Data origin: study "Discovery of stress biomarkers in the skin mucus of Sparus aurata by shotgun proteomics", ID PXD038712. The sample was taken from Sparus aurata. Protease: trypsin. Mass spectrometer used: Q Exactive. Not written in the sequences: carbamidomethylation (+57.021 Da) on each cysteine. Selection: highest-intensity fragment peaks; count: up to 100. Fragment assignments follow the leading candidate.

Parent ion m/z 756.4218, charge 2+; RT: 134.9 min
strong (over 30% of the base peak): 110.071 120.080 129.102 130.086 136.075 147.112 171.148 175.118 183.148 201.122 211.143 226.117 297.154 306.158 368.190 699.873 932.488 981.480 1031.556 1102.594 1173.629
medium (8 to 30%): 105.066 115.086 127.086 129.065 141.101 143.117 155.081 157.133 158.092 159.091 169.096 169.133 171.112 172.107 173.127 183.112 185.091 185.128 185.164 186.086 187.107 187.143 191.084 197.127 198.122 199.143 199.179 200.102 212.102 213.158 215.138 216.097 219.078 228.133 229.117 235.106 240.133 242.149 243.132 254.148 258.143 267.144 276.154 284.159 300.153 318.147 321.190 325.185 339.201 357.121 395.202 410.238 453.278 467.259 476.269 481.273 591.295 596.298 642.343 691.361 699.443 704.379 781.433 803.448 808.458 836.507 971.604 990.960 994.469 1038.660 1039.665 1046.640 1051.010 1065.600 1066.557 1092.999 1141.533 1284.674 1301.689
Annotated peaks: 147.112: y1 | 276.154: y2 | 476.269: y4 | 591.295: y5 | 704.379: y6 | 803.448: y7 | 932.488: y8 | 1031.556: y9 | 1102.594: y10 | 1173.629: y11 | 1301.689: y12 | 699.873: y13^2+ | 211.143: b2 | 339.201: b3 | 410.238: b4 | 481.273: b5 | 808.458: b8 | 129.102: y1-H2O | 130.086: y1-NH3 | 258.143: y2-H2O | 642.343: y12-H2O^2+ | 691.361: y13-NH3^2+ | 321.190: b3-H2O | 183.148: a2 | 453.278: a5 | 242.149: internal AAV | 297.154: internal PQA | 300.153: internal AVE | 368.190: internal PQAA | 467.259: internal PQAAV | 596.298: internal PQAAVE
First choice: IPQAAVEVIDSIEK, probability 99%
Monoisotopic mass: 1510.8243 Da | Precursor error: +3.2 ppm | Backbone bonds with an ion: 12 of 13 | Source protein: Methylmalonyl-CoA mutase, mitochondrial (MMUT, A0A671UGK9) | Protein positions: 732-745 | Residues the ladder does not order: S11-I12